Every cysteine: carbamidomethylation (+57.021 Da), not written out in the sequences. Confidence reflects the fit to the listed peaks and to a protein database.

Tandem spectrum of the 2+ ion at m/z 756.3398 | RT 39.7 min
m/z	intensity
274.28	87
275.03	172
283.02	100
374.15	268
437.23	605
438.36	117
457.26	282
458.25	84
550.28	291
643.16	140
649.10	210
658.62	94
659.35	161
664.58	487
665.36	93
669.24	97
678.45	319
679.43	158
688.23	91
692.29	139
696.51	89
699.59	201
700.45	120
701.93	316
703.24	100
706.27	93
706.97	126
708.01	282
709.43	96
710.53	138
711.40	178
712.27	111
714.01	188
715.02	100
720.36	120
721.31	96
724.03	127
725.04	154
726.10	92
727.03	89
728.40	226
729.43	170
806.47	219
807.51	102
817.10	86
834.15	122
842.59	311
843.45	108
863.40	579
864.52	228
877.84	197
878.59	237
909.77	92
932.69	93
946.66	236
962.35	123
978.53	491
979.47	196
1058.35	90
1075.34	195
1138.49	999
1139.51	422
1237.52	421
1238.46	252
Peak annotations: 274.28 y2 +VR | 437.23 y3 +Y | 550.28 y4 +I | 678.45 y5 +Q | 806.47 y7 +GA | 863.40 y8 +G | 978.53 y9 +D | 1138.49 y10 +C | 1237.52 y11 +V | 275.03 b2 +NC | 374.15 b3 +V | 649.10 b5 +CD | 706.27 b6 +G | 834.15 b8 +GA | 962.35 b9 +Q | 1075.34 b10 +I | 688.23 b6-H2O | 1058.35 b10-NH3 | 438.36 y3 M+1 | 679.43 y5 M+1 | 807.51 y7 M+1 | 864.52 y8 M+1 | 979.47 y9 M+1 | 1139.51 y10 M+1
Top hit: NCVCDGGAQIYVR - 85% or NCVCDGGAQLYVR - 15%
Elemental formula: C61H98N20O21S2
Error: -0.4 ppm
Share of listed intensity explained: 51%

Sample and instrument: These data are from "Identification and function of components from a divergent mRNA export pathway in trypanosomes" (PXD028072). Species sampled: Trypanosoma cruzi Dm28c. Experimental condition: strain: Dm28c; genotype: wild type. Peptides were produced with trypsin as the protease. Mass spectrometer: LTQ Orbitrap XL ETD. Fragments were measured at unit resolution, so match them within 0.5 m/z.